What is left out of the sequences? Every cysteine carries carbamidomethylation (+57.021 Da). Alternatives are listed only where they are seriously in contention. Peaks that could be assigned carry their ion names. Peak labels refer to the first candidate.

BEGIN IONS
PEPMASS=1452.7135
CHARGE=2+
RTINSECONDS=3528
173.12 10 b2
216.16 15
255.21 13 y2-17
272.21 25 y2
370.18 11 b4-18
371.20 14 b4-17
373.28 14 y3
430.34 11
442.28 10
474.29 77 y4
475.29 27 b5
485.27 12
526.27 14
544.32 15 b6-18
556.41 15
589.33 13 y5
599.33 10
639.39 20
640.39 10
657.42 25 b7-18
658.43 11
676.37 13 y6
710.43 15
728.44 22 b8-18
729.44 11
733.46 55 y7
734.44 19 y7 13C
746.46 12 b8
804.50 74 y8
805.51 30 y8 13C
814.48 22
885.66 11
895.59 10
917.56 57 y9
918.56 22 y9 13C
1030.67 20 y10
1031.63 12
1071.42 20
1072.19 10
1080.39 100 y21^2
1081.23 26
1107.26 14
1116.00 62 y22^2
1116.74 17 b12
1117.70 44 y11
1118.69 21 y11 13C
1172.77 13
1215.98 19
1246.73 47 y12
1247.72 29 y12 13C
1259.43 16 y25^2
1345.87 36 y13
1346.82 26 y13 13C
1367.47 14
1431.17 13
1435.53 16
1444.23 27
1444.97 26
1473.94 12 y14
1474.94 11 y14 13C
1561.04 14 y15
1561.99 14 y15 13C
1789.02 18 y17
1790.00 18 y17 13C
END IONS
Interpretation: TASQSSLAPTGDNNSKVESIIAGSDTTPR (prob. 99%)
Modifications: none
Calculated mass: 2903.4108 Da
Cleavages seen: 20 of 28
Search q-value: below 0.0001

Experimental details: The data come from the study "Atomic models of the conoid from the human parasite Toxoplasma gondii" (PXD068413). The sample is from Toxoplasma gondii. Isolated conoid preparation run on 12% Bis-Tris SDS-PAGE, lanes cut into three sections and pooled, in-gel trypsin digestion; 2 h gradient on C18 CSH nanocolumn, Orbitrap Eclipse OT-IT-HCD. Digestion: trypsin. Measurements were performed with Orbitrap Eclipse as the instrument. Expect fragment mass errors of up to 0.5 m/z.